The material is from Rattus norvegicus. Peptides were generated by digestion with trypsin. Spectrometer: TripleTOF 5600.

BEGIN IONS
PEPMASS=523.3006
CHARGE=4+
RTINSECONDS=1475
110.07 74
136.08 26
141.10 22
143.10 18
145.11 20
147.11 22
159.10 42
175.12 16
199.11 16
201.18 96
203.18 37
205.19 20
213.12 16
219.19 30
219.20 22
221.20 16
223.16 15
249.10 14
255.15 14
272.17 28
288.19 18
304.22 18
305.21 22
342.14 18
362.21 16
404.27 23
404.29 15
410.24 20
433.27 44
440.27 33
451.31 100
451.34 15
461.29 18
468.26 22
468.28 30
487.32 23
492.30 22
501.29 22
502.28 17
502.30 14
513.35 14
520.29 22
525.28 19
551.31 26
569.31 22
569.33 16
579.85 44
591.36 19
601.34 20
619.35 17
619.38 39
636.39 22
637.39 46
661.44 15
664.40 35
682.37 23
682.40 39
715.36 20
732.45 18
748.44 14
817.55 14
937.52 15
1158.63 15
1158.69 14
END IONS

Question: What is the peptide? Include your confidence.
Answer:
1. [iTRAQ8plex]-YTIHIPEDLK[iTRAQ8plex]PR (99%)

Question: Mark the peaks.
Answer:
175.12  y(1) +R
272.17  y(2) +P
817.55  y(4) +LK[iTRAQ8plex]
1158.69  y(7) +PED
579.85  y(7)++
636.39  y(8)++ +I
468.28  b(1) +[iTRAQ8plex]-Y
569.33  b(2) +T
682.40  b(3) +I
410.24  b(4)++ +H
1158.63  b(7) +IPE
255.15  y(2)-NH3
551.31  b(2)-H2O
664.40  b(3)-H2O
461.29  int. IHIP
110.07  immonium H
136.08  immonium Y

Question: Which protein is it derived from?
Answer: Aconitase 1 (Aco1, A0A8I5ZLC2), residues 835 to 846.

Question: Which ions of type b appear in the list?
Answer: b1, b2, b3, b4 and b7.